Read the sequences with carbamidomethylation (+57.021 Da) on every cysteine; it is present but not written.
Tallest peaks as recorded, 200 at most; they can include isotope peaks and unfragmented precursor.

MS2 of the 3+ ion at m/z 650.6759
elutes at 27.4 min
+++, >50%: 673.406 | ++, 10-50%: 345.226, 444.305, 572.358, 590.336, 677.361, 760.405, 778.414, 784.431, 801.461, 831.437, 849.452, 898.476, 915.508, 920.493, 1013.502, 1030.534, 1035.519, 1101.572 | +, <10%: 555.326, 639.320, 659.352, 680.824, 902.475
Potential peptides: {"KSQVFSTAADNQTQVGIR": 0.99}
Formula: C82H136N26O29
Error: +4.7 ppm
Intensity explained: 93%
Cleavages seen: 10 of 17
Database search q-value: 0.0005
Neutral mass: 1949.006 Da
Order not shown by the fragments: K1-F5, Q14-V15, G16-R18
Marked peaks: 673.41 (y6), 345.23 (y3), 572.36 (y5), 1035.52 (b10), 849.45 (b8), 801.46 (y7), 915.51 (y8), 760.41 (b7-H2O), 1030.53 (y9), 778.41 (b7), 590.34 (b5), 920.49 (b9), 898.48 (y8-NH3), 1013.50 (y9-NH3), 1101.57 (y10), 784.43 (y7-NH3), 677.36 (b6), 831.44 (b8-H2O), 555.33 (y5-NH3), 639.32 (b12(2+)), 902.48 (b9-H2O), 659.35 (b6-H2O), 680.82 (b13-H2O(2+))

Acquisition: Taxonomy: Arabidopsis thaliana. Conditions of this sample: strain: Col-0; time: 2.5 weeks growth; medium: soil, 16 hour photoperiod. Peptides were generated by digestion with trypsin. Mass spectrometer: Q Exactive.